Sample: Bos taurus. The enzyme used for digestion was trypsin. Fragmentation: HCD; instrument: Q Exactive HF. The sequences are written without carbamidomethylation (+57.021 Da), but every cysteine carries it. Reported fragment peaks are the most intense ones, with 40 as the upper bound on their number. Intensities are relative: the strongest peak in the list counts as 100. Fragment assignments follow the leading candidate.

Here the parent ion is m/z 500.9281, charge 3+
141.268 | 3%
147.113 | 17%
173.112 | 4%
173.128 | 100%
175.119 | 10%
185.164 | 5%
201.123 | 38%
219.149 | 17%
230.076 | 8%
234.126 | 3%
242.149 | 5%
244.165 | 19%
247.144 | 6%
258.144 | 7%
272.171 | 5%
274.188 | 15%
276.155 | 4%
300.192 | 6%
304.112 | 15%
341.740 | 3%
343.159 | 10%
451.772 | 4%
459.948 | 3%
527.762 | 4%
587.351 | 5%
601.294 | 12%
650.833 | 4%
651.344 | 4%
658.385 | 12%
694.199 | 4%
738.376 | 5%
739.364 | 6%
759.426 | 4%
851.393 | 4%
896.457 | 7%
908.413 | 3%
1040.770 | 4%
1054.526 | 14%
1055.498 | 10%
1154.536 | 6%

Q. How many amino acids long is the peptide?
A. It contains 13 residues.

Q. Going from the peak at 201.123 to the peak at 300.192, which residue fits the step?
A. Between the peaks lies a gap of 99.069, matching valine (V), for which the residue mass is 99.068.

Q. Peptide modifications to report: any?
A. None.

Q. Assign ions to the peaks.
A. y1 (147.113); a2 (173.128); b2 (201.123); internal VF-CO (219.149); internal VF (247.144); y2-H2O (258.144); y2 (276.155); b3 (300.192); internal TSD (304.112); y9++ (527.762); y10++ (601.294); y11++ (650.833); y7 (896.457); y9 (1054.526)

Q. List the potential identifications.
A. SLVFGTSDRVYEK
Certainty: 0.99
Close rivals: none

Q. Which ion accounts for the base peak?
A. m/z: 173.128 | Ion: a2 | Description: the first 2 residues (SL), charge 1+, minus CO

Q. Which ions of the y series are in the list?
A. y1, y2, y7, y9, y10 and y11.

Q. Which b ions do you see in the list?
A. b2 and b3.

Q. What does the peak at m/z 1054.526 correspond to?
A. m/z 1054.526: y9, the last 9 residues (GTSDRVYEK), charge 1+.